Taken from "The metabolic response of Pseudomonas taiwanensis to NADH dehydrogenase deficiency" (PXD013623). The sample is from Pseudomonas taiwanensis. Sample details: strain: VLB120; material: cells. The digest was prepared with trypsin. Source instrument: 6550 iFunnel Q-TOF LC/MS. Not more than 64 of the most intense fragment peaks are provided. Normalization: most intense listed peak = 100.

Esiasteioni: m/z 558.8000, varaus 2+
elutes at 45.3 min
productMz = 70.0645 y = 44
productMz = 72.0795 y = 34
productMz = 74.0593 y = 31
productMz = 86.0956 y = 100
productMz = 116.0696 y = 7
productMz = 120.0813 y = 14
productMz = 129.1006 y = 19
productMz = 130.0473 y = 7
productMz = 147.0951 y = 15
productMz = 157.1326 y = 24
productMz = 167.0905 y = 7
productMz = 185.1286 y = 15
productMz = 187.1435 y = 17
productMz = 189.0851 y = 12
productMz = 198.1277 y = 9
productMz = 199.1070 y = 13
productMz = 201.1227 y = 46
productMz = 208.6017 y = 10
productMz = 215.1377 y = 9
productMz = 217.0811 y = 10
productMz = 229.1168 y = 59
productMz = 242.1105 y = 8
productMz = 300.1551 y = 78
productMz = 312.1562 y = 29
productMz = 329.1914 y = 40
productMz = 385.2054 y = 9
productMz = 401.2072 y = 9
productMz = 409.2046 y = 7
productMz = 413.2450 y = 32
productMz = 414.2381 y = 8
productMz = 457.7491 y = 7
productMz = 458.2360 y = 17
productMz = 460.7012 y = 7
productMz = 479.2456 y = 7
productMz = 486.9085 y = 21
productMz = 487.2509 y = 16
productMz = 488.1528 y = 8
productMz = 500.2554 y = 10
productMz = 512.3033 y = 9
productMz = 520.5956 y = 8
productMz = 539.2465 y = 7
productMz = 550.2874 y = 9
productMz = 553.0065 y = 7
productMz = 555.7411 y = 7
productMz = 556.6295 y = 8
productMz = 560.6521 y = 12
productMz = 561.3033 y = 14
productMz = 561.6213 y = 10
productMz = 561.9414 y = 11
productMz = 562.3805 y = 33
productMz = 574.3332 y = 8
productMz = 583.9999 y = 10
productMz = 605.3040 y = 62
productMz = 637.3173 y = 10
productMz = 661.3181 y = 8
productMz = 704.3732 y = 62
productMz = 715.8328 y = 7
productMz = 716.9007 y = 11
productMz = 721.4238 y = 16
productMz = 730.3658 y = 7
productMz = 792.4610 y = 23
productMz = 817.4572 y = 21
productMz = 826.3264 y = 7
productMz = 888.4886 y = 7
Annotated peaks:
* 70.0645 = immonium P
* 72.0795 = immonium V
* 86.0956 = immonium L/I
* 120.0813 = immonium F
* 157.1326 = int(LA-CO)
* 185.1286 = int(LA)
* 201.1227 = a2
* 229.1168 = b2
* 300.1551 = b3
* 329.1914 = y3
* 413.2450 = b4
* 458.2360 = y4
* 512.3033 = b5
* 550.2874 = precursor-NH3 2+
* 605.3040 = y5
* 704.3732 = y6
* 817.4572 = y7
* 888.4886 = y8
Interpretation: DLALVFEPGR
Posterior probability: 0.99
Also possible: -
Formula: C51H81N13O15
Monoisotopic mass: 1115.5975 Da
Precursor mass error: -10.8 ppm
Explained intensity: 56%
Bonds covered: 6 of 9
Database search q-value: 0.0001
Precursor neutral mass: 1115.585 Da
Stretches of unproven order: D1-L2, P8-R10